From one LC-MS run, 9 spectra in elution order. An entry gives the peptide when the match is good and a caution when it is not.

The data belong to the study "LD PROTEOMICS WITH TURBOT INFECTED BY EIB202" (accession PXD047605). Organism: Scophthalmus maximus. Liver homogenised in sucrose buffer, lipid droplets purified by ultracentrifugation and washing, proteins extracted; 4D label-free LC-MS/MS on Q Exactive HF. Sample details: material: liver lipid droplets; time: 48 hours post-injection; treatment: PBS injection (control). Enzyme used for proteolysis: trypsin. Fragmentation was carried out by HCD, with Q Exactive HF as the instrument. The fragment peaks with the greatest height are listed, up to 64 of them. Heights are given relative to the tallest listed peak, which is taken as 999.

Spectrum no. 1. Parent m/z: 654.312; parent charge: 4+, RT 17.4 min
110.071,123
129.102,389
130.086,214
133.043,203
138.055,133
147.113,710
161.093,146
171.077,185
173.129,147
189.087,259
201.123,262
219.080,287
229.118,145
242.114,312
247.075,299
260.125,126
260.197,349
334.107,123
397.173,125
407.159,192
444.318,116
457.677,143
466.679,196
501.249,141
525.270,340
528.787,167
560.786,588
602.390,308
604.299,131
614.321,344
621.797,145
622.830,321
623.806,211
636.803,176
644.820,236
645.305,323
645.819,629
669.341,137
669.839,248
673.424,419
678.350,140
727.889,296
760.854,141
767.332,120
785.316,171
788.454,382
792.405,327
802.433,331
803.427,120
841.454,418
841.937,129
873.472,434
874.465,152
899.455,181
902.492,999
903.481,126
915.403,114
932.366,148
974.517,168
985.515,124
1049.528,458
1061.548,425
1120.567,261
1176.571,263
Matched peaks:
| m/z | ion |
|---|---|
| 110.07 | imm. H |
| 129.10 | y1-H2O |
| 130.09 | y1-NH3 |
| 147.11 | y1 |
| 260.20 | y2 |
| 457.68 | b7-H2O^2 |
| 466.68 | b7^2 |
| 614.32 | y11^2 |
| 669.34 | y12-H2O^2 |
| 669.84 | y12-NH3^2 |
| 678.35 | y12^2 |
| 727.89 | y13^2 |
| 785.32 | b6 |
| 792.41 | y14^2 |
| 841.94 | y15^2 |
| 899.46 | y8 |
| 932.37 | b7 |
Best match: TW[Oxidation]HESQM[Oxidation]VEVQTQVSHNTEALK
Certainty: 35%
Other possibilities: other 65%

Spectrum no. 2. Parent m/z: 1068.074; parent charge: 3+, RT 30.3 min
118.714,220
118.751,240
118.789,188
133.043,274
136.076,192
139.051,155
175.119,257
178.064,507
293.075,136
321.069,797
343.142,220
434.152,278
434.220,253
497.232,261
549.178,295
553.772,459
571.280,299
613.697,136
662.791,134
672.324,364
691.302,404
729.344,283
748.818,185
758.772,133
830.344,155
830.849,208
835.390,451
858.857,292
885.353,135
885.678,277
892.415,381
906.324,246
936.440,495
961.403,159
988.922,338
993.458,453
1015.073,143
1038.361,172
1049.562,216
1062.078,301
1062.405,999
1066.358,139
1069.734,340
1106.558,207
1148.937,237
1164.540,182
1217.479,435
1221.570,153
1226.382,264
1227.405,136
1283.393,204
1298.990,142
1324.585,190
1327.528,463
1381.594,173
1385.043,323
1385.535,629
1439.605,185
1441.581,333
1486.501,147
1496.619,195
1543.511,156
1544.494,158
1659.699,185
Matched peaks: nothing assigned
Best match: unidentified

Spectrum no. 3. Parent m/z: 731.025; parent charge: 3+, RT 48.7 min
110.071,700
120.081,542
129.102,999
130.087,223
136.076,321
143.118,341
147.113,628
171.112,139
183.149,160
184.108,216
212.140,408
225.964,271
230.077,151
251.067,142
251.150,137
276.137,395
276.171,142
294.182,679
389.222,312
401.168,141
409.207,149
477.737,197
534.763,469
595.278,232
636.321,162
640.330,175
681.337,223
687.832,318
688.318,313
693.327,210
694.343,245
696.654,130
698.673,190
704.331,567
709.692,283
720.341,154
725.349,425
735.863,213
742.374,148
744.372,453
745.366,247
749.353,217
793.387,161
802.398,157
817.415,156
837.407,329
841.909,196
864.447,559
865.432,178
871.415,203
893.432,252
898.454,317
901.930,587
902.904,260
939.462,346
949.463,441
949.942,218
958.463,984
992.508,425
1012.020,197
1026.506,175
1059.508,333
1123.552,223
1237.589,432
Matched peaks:
| m/z | ion |
|---|---|
| 110.07 | imm. H |
| 120.08 | imm. F |
| 129.10 | y1-H2O |
| 130.09 | y1-NH3 |
| 143.12 | internal GL-CO |
| 147.11 | y1 |
| 171.11 | internal GL |
| 212.14 | b2-CH4SO |
| 251.15 | internal LH |
| 276.14 | b2 |
| 276.17 | y2-H2O |
| 294.18 | y2 |
| 389.22 | b3 |
| 401.17 | internal VE[Carbamidomethyl]D |
| 409.21 | y3 |
| 477.74 | b8^2 |
| 534.76 | b9^2 |
| 595.28 | y4 |
| 640.33 | b6-CH4SO |
| 687.83 | y11^2 |
| 694.34 | y5 |
| 704.33 | b6 |
| 709.69 | parent-CH4SO^3 |
| 725.35 | parent-NH3^3 |
| 735.86 | y12-NH3^2 |
| 744.37 | y12^2 |
| 749.35 | b13^2 |
| 817.42 | b7 |
| 837.41 | y14^2 |
| 864.45 | y7 |
| 901.93 | y15^2 |
| 949.46 | y16-H2O^2 |
| 949.94 | y16-NH3^2 |
| 958.46 | y16^2 |
| 992.51 | y8 |
| 1123.55 | y9 |
| 1237.59 | y10 |
Best match: M[Oxidation]KLEADLHNMQGLVE[Carbamidomethyl]DFK
Certainty: 70%
Other possibilities: other 30%

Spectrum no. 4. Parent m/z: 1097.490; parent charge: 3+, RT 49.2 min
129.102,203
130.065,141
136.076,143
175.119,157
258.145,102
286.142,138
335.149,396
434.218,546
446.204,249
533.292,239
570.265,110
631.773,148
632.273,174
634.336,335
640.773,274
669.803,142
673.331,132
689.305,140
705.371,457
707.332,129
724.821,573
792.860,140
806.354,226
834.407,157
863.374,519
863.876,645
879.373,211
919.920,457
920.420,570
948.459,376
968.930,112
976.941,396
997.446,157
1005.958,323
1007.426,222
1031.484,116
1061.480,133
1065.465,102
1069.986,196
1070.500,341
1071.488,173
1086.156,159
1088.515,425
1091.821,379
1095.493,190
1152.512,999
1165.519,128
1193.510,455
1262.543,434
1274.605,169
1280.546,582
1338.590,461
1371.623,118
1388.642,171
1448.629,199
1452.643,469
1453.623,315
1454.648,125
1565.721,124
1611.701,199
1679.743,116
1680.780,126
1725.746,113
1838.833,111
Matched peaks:
| m/z | ion |
|---|---|
| 129.10 | a1 |
| 136.08 | imm. Y |
| 175.12 | y1 |
| 258.15 | a2 |
| 286.14 | b2 |
| 335.15 | y2 |
| 434.22 | y3 |
| 446.20 | internal PAYN |
| 533.29 | y4 |
| 570.27 | b4 |
| 631.77 | b10-H2O^2 |
| 632.27 | b10-NH3^2 |
| 634.34 | y5 |
| 640.77 | b10^2 |
| 669.80 | y11^2 |
| 673.33 | internal PAYNLN |
| 689.31 | b11^2 |
| 705.37 | y6 |
| 707.33 | b5 |
| 724.82 | b12^2 |
| 806.35 | b13^2 |
| 834.41 | y7 |
| 863.37 | b14^2 |
| 863.88 | b14^2 13C |
| 879.37 | b7 |
| 919.92 | b15^2 |
| 920.42 | b15^2 13C |
| 948.46 | y8 |
| 976.94 | b16^2 |
| 997.45 | y17-NH3^2 |
| 1005.96 | y17^2 |
| 1007.43 | b8 |
| 1061.48 | b17-NH3^2 |
| 1069.99 | b17^2 |
| 1088.52 | y10-CH4SO |
| 1091.82 | parent-NH3^3 |
| 1095.49 | y9 |
| 1152.51 | y10 |
| 1165.52 | a9 |
| 1193.51 | b9 |
| 1262.54 | b10-H2O |
| 1280.55 | b10 |
| 1338.59 | y11 |
| 1388.64 | y12-CH4SO |
| 1448.63 | b12 |
| 1452.64 | y12 |
| 1565.72 | y13 |
| 1611.70 | b13 |
| 1679.74 | y14 |
| 1725.75 | b14 |
| 1838.83 | b15 |
Best match: [Carbamidomethyl]-VEFHHGDQWSPAYNLNWGM[Oxidation]NEATVVC[Carbamidomethyl]R
Certainty: 65%
Other possibilities: other 35%

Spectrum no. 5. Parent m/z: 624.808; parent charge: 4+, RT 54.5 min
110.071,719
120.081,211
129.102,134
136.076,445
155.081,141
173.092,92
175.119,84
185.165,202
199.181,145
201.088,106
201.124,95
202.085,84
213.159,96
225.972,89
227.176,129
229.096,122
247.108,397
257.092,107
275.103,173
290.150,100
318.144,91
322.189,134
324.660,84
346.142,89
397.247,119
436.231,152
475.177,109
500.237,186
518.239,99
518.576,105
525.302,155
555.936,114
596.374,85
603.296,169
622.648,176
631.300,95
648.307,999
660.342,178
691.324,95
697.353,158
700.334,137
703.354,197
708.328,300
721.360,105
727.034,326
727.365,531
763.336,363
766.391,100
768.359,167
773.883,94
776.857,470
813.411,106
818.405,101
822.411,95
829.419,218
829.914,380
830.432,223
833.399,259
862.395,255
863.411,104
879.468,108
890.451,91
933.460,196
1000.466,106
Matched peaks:
| m/z | ion |
|---|---|
| 110.07 | imm. H |
| 120.08 | imm. F |
| 136.08 | imm. Y |
| 155.08 | b2-H2O |
| 173.09 | b2 |
| 175.12 | y1 |
| 199.18 | internal IL-CO |
| 201.12 | internal LS |
| 227.18 | internal IL |
| 318.14 | b3-H2O |
| 322.19 | y2 |
| 324.66 | y5^2 |
| 346.14 | internal YAE[Dehydrated] |
| 436.23 | y3 |
| 500.24 | y8^2 |
| 518.24 | y13^3 |
| 518.58 | y13^3 13C |
| 555.94 | y14^3 |
| 622.65 | y16^3 |
| 631.30 | b6 |
| 648.31 | y5 |
| 660.34 | y17^3 |
| 697.35 | y18^3 |
| 700.33 | b7-H2O |
| 708.33 | y12^2 |
| 763.34 | y6 |
| 768.36 | y13-NH3^2 |
| 776.86 | y13^2 |
| 813.41 | b8-H2O |
| 833.40 | y14^2 |
| 862.40 | y7 |
| 933.46 | y16^2 |
Best match: ATYAE[Dehydrated]LSILHSDTLHVDPDNFR
Certainty: 50%
Other possibilities: AT[Dehydrated]YAELSILHSDTLHVDPDNFR 20%; other 30%
The fragments leave the site open.

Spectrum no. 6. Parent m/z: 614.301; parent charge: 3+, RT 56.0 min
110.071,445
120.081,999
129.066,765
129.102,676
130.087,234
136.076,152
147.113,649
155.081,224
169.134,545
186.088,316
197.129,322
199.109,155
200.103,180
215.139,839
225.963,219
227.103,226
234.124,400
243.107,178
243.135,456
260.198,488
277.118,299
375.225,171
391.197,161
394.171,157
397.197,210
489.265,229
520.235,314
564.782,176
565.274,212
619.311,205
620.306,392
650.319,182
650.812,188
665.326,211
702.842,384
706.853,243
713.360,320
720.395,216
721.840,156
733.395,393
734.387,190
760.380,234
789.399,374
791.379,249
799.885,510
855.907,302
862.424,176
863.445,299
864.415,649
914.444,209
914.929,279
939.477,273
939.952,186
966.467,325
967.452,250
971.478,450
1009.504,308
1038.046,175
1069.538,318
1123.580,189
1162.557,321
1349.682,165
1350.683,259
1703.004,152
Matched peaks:
| m/z | ion |
|---|---|
| 110.07 | imm. H |
| 120.08 | imm. F |
| 129.10 | y1-H2O |
| 130.09 | y1-NH3 |
| 147.11 | y1 |
| 215.14 | a2 |
| 243.14 | b2 |
| 391.20 | y3 |
| 397.20 | b7^2 |
| 520.24 | y4 |
| 619.31 | y5 |
| 650.32 | y11^2 |
| 706.85 | y12^2 |
| 791.38 | y14-NH3^2 |
| 799.89 | y14^2 |
| 855.91 | y15-NH3^2 |
| 864.42 | y15^2 |
| 1162.56 | y10 |
Best match: LEADLHNMQGLVED[Dehydrated]FK
Certainty: 85%
Other possibilities: other 15%

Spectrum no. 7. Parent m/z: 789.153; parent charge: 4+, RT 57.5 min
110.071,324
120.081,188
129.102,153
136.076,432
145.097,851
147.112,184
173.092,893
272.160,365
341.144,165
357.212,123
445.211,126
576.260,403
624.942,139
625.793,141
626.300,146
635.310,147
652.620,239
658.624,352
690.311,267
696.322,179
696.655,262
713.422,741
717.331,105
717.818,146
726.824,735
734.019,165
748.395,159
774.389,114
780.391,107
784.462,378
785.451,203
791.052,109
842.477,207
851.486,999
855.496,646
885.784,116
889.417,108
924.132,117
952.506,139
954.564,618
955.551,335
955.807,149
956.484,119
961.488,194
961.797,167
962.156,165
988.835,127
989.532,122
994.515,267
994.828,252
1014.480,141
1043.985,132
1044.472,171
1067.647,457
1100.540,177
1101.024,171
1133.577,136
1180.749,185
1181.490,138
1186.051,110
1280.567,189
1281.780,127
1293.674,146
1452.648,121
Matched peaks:
| m/z | ion |
|---|---|
| 110.07 | imm. H |
| 120.08 | imm. F |
| 129.10 | y1-H2O |
| 145.10 | a2 |
| 147.11 | y1 |
| 173.09 | b2 |
| 272.16 | b3 |
| 341.14 | internal PEN |
| 357.21 | y6^2 |
| 445.21 | b8^2 |
| 576.26 | b10^2 |
| 624.94 | b17^3 |
| 625.79 | b11^2 |
| 626.30 | b11^2 13C |
| 658.62 | b18^3 |
| 696.32 | b19^3 |
| 696.66 | b19^3 13C |
| 713.42 | y6 |
| 717.82 | b13-H2O^2 |
| 726.82 | b13^2 |
| 734.02 | b20^3 |
| 774.39 | b7 |
| 784.46 | y7 |
| 842.48 | y16-H2O^2 |
| 851.49 | y16^2 |
| 855.50 | y8 |
| 889.42 | b8 |
| 952.51 | y18^2 |
| 954.56 | y9 |
| 961.49 | y26^3 |
| 994.52 | y27^3 |
| 1043.99 | b19^2 |
| 1067.65 | y10 |
| 1100.54 | b20^2 |
| 1180.75 | y11 |
| 1281.78 | y12 |
| 1452.65 | b13 |
Best match: TAVIDHHN[Deamidated]FDVSDPGEHTLIVAAPENLLK
Certainty: 98%
Other possibilities: none

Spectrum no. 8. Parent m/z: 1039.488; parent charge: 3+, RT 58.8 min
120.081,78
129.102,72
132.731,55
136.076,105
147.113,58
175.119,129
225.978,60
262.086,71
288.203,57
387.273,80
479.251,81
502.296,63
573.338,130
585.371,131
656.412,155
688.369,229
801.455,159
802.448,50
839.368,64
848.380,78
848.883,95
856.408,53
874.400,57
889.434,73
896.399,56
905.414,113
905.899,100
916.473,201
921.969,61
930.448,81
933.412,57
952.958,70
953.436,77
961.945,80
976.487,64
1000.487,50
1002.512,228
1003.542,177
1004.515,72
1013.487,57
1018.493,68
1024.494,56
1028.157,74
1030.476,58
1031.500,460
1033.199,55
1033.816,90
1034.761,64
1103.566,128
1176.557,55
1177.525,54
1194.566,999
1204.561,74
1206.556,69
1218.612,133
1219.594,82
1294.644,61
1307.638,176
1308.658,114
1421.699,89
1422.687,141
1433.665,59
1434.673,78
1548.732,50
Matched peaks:
| m/z | ion |
|---|---|
| 120.08 | imm. F |
| 136.08 | imm. Y |
| 175.12 | y1 |
| 262.09 | internal NM[Oxidation] |
| 288.20 | y2 |
| 387.27 | y3 |
| 502.30 | y4 |
| 573.34 | y5 |
| 688.37 | y6 |
| 801.46 | y7 |
| 839.37 | b15-H2O^2 |
| 848.38 | b15^2 |
| 848.88 | b15^2 13C |
| 889.43 | b8 |
| 896.40 | b16-H2O^2 |
| 905.41 | b16^2 |
| 916.47 | y8 |
| 953.44 | b17-NH3^2 |
| 961.95 | b17^2 |
| 1002.51 | b9 |
| 1013.49 | y9-H2O |
| 1031.50 | y9 |
| 1033.82 | parent-NH3^3 |
| 1103.57 | b10 |
| 1176.56 | y10-H2O |
| 1177.53 | y10-NH3 |
| 1194.57 | y10 |
| 1218.61 | b11 |
| 1307.64 | y11 |
| 1421.70 | y12 |
| 1434.67 | b13 |
| 1548.73 | b14 |
Best match: KPVFSNDTITN[Deamidated]SENM[Oxidation]NIYDDIDADVLR
Certainty: 95%
Other possibilities: none

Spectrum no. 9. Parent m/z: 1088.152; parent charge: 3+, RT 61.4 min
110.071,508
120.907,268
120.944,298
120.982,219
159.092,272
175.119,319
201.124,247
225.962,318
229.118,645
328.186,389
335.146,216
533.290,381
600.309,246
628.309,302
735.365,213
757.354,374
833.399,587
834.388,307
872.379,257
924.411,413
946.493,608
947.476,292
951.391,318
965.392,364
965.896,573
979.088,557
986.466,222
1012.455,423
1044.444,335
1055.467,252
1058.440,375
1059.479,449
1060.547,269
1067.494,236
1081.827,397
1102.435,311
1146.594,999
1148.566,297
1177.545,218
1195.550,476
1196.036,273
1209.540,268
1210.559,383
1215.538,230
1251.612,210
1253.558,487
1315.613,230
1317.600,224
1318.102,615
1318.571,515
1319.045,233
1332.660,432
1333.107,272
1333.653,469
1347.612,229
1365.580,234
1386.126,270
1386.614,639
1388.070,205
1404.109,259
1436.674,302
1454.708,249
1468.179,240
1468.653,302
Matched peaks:
| m/z | ion |
|---|---|
| 110.07 | imm. H |
| 159.09 | imm. W |
| 175.12 | y1 |
| 201.12 | a2 |
| 229.12 | b2 |
| 328.19 | b3 |
| 335.15 | y2 |
| 533.29 | y4 |
| 628.31 | b5 |
| 735.37 | y12^2 |
| 757.35 | b6 |
| 833.40 | y7 |
| 872.38 | b7 |
| 946.49 | y8 |
| 965.39 | b16^2 |
| 965.90 | b16^2 13C |
| 1058.44 | b17^2 |
| 1081.83 | parent-H2O^3 |
| 1146.59 | y10 |
| 1195.55 | y20^2 |
| 1332.66 | y11 |
| 1333.65 | y11 13C |
| 1386.13 | y23^2 |
Best match: VEVYHEDSWGTVC[Carbamidomethyl]DDHWSIINADVVC[Carbamidomethyl]R isolated at M+1
Certainty: 40%
Other possibilities: other 60%